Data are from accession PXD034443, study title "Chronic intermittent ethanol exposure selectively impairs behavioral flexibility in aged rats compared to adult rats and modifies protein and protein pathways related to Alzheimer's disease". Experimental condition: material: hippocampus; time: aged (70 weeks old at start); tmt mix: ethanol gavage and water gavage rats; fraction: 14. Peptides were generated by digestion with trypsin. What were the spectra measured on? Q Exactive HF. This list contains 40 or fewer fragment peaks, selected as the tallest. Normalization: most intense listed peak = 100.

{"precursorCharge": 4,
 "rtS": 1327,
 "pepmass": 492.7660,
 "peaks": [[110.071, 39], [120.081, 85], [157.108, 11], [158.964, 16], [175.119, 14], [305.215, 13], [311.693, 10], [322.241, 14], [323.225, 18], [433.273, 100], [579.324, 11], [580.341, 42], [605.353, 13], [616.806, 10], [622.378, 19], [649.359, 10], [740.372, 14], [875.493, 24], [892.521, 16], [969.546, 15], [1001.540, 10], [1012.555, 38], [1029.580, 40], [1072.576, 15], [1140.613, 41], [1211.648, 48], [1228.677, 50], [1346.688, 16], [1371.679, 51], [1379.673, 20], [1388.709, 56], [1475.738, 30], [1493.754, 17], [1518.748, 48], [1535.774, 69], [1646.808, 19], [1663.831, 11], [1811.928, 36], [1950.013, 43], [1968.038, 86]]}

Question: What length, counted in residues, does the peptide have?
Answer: Peptide length = 13 residues.

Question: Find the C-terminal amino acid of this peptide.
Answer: Arginine, R.

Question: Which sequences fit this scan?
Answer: [TMTpro]-QFC[Carbamidomethyl]AQHNRPPRPR
Chance of being right: 99%

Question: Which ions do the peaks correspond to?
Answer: Imm-H = 110.071 | Imm-F = 120.081 | y1-H2O = 157.108 | y1 = 175.119 | whole tag = 305.215 | y5 2+ = 311.693 | b1 = 433.273 | y9 2+ = 579.324 | b2 = 580.341 | y5-NH3 = 605.353 | y5 = 622.378 | b3 = 740.372 | y7-NH3 = 875.493 | y7 = 892.521 | y8-NH3 = 1012.555 | y8 = 1029.580 | y9-NH3 = 1140.613 | y10-NH3 = 1211.648 | y10 = 1228.677 | y11-NH3 = 1371.679 | y11 = 1388.709 | y12-NH3 = 1518.748 | y12 = 1535.774 | parent = 1968.038

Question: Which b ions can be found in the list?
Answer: b1, b2 and b3.

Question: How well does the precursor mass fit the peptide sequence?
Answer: m/z calculated: 492.7659. Resulting error: +0.2 ppm.

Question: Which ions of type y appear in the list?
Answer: y1, y5, y7, y8, y9, y10, y11 and y12.